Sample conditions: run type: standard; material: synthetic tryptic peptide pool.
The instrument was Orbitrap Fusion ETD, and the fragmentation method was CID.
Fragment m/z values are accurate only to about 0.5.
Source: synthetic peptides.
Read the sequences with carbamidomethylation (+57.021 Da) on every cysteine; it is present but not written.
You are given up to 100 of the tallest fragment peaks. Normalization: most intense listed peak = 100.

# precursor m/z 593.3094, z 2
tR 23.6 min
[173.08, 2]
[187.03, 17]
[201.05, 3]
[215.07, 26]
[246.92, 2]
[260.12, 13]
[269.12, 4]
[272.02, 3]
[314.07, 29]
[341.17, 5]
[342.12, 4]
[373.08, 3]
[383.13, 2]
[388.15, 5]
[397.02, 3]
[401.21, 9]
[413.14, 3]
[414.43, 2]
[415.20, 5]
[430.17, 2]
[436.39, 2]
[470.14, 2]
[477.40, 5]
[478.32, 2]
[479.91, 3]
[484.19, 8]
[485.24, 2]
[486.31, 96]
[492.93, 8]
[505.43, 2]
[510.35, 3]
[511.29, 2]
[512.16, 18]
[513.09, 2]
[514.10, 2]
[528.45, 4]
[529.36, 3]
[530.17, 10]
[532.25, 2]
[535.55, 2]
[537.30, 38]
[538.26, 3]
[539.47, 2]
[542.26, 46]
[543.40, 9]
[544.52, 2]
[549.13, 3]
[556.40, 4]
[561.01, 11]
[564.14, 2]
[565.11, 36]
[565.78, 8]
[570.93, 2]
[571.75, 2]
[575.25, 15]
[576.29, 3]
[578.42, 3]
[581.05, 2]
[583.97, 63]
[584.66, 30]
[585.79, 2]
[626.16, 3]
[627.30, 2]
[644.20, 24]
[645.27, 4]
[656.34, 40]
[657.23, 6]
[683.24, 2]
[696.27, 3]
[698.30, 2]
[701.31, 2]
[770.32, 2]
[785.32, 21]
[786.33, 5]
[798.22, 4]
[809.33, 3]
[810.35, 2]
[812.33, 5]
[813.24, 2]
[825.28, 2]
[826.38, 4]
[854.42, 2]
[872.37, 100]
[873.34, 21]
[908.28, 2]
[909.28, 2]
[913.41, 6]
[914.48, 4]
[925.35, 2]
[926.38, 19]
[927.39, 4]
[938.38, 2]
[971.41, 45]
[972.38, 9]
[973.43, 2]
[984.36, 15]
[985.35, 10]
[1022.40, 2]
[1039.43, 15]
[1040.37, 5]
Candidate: DVVSENPGQIK, 99%
PTMs: none
Molecular formula: C50H84N14O19
Calculated mass: 1184.6037 Da
Mass error: +0.4 ppm
Matched intensity: 67%
Cleavages seen: 8 of 10
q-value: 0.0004
Neutral mass: 1184.604 Da
Termini: one end was not made by the enzyme
Residues whose order the peaks leave open: D1-V2, P7-G8
Peaks accounted for:
- a2, 187.03
- b2, 215.07
- y2, 260.12
- b3, 314.07
- a4, 373.08
- b4-H2O, 383.13
- y3, 388.15
- b4, 401.21
- y9++, 486.31
- b5-H2O, 512.16
- b5-H2O isotope, 513.09
- b5, 530.17
- y5, 542.26
- y5 isotope, 543.40
- precursor-H2O++, 583.97
- b6-H2O, 626.16
- b6, 644.20
- b6 isotope, 645.27
- y6, 656.34
- y6 isotope, 657.23
- y7, 785.32
- y7 isotope, 786.33
- b8, 798.22
- y8, 872.37
- y8 isotope, 873.34
- b9-H2O, 908.28
- b9-NH3, 909.28
- b9, 926.38
- b9 isotope, 927.39
- y9, 971.41
- y9 isotope, 972.38
- b10-NH3, 1022.40
- b10, 1039.43
- b10 isotope, 1040.37